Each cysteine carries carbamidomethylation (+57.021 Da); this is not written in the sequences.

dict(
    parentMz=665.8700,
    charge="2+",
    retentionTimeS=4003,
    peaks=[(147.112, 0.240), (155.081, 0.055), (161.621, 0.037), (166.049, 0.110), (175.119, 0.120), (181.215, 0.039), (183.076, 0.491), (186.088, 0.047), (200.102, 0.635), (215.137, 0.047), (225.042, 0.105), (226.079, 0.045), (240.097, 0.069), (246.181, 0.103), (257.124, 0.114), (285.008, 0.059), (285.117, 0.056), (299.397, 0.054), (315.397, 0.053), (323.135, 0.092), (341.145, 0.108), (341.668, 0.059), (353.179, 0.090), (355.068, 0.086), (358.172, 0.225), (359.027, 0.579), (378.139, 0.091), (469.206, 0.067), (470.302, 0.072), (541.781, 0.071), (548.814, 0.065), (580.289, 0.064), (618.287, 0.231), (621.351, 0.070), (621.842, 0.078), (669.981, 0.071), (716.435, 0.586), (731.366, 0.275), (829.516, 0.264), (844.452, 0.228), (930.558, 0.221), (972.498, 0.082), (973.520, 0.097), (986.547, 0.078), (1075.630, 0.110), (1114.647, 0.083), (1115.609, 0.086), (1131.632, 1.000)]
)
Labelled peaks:
m/z 147.11: y_1
m/z 183.08: b_2-NH3
m/z 186.09: int. QG
m/z 200.10: b_2
m/z 215.14: int. TI
m/z 240.10: b_3-NH3
m/z 246.18: y_2
m/z 257.12: b_3
m/z 358.17: int. TQQ
m/z 470.30: y_4-NH3
m/z 621.35: y_12-H2O++
m/z 621.84: y_12-NH3++
m/z 716.44: y_6
m/z 829.52: y_7
m/z 930.56: y_8
m/z 1131.63: y_11
Candidate: AQGGSTITQQLVK - very high, 99%
Molecular formula: C56H99N17O20
Calculated mass: 1329.7252 Da
Precursor error: +0.2 ppm
Share of listed intensity explained: 55%
Bonds covered: 7 of 12
Order taken from the database: A1-Q2, G4-S5, T8-L11

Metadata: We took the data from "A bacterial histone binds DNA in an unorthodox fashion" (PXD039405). The sample: organism: Bdellovibrio bacteriovorus; material: cells; extract: whole cell extract; method: Q Exactive, HCD, 120 min gradient. The proteins were cleaved with trypsin. The data were collected using HCD fragmentation.